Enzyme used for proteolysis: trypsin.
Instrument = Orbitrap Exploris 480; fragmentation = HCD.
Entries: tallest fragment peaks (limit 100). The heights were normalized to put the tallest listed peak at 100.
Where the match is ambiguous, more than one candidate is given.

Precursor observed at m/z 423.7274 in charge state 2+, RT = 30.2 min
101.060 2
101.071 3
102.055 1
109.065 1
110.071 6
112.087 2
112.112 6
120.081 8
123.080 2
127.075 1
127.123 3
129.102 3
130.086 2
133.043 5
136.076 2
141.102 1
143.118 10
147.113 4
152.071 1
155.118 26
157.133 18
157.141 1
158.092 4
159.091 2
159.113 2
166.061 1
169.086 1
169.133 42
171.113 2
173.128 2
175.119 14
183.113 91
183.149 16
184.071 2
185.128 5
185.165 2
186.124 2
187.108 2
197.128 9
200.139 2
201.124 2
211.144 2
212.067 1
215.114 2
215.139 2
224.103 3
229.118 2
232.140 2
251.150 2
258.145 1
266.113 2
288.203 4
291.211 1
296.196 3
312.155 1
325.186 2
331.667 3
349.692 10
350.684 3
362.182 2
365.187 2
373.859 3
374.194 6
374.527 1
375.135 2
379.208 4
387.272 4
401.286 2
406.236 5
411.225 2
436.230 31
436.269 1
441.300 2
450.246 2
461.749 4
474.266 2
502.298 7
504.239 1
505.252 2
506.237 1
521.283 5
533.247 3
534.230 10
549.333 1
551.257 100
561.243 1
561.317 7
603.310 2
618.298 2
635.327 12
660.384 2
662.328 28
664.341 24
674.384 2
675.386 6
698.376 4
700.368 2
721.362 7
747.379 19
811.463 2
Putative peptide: ALC[Carbamidomethyl]DVLR
Conf.: 0.90
Next best: none
Matched intensity: 14%
Bond coverage: 5 of 6
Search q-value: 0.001
Precursor neutral mass: 845.440 Da
Residues whose order the peaks leave open: A1-L2
Assignments:
112.087 → Imm-R-NH3
133.043 → Imm-C(cam)
157.133 → a2
158.092 → y1-NH3
175.119 → y1
185.128 → b2
288.203 → y2
331.667 → y5²⁺
379.208 → y6-H2O²⁺
387.272 → y3
502.298 → y4
662.328 → y5